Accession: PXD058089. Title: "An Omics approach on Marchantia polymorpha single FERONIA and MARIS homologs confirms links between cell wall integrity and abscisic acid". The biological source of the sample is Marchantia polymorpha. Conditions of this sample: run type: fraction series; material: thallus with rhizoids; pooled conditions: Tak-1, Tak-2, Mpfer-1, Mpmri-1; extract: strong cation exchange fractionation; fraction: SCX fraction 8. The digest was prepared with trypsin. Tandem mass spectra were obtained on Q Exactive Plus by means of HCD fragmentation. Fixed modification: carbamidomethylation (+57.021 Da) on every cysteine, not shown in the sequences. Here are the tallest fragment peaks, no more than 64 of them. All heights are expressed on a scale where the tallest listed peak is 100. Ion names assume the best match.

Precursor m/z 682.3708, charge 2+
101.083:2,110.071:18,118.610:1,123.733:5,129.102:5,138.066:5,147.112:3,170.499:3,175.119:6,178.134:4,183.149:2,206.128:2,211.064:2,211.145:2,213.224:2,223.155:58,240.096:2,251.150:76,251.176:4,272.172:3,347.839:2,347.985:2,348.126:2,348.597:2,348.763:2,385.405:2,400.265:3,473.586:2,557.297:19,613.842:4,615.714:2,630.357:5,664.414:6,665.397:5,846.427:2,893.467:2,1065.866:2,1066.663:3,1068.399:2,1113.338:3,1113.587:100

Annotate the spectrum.
y1 +R at 175.12 | y2 +P at 272.17 | y3 +K at 400.27 | y5 +TE at 630.36 | y7 +TD at 846.43 | y10 +PGL at 1113.59 | y10^2 at 557.30 | y11^2 +L at 613.84 | b2 +HL at 251.15 | a2 at 223.16 | LP-CO internal at 183.15 | LP internal at 211.15 | Imm-H at 110.07

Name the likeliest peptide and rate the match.
HLPGLTDTEKPR (confidence 0.99)

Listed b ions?
b2.

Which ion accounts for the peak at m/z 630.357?
The identity of the m/z 630.357 peak is y5: the last 5 residues (TEKPR), charge 1+.